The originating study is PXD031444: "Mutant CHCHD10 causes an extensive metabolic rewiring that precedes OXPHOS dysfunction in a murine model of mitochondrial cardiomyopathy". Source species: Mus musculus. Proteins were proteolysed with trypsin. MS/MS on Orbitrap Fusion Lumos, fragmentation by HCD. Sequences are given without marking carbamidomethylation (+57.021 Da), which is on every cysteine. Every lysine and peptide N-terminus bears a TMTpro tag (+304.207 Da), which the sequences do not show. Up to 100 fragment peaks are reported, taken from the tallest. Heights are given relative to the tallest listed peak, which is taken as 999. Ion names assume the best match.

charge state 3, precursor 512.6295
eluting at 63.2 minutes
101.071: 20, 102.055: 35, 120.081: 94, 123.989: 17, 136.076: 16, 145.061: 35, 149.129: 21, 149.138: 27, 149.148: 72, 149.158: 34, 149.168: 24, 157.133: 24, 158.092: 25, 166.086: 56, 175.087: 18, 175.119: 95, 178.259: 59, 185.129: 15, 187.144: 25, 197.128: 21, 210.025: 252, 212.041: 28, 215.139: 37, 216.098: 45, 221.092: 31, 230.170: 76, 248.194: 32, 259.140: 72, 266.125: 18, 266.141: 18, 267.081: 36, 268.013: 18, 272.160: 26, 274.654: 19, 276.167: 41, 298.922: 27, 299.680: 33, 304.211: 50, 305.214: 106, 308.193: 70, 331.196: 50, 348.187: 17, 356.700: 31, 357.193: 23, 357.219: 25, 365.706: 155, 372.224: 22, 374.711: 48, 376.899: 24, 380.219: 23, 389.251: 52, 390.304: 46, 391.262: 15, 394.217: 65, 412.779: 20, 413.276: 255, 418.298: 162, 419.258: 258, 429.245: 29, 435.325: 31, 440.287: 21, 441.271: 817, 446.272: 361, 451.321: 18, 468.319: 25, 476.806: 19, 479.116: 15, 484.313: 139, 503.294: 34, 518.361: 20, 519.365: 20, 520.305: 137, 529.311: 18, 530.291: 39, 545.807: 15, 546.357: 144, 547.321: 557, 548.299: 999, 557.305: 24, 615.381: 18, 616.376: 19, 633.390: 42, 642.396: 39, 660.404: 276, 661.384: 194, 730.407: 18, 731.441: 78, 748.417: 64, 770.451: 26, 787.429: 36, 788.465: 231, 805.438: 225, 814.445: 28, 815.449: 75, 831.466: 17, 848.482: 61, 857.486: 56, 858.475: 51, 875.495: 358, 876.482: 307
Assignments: 102.06 -> immonium E, 145.06 -> internal SG, 157.13 -> internal AL-28, 158.09 -> y_1-17, 175.12 -> y_1, 185.13 -> internal AL, 187.14 -> internal LT-28, 197.13 -> internal LT-18, 215.14 -> internal LT, 216.10 -> internal SGA, 259.14 -> y_2-17, 272.16 -> internal LTG, 276.17 -> y_2, 305.21 -> tag ion, 357.22 -> y_7-18^2, 372.22 -> y_3-17, 389.25 -> y_3, 391.26 -> a_1, 419.26 -> b_1, 429.25 -> y_4-17, 446.27 -> y_4, 520.31 -> a_2, 529.31 -> y_5-18, 530.29 -> b_2-18, 547.32 -> y_5, 548.30 -> b_2, 633.39 -> a_3, 642.40 -> y_6-18, 660.40 -> y_6, 661.38 -> b_3, 730.41 -> b_4-18, 731.44 -> y_7, 748.42 -> b_4, 770.45 -> y_8-18, 787.43 -> b_5-18, 788.47 -> y_8, 805.44 -> b_5, 848.48 -> a_6, 857.49 -> y_9-18, 875.50 -> y_9, 876.48 -> b_6
Potential peptides:
* NELSGALTGLTR | 99%
Elemental formula: C59[13C]7H115N17[15N]2O22
Calculated monoisotopic mass: 1534.8640 Da
Error: +1.8 ppm
Bond coverage: 11 of 11
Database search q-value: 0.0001
Protein: Threonine--tRNA ligase 1, cytoplasmic (Tars1, Q9D0R2)
Neutral mass: 1534.867 Da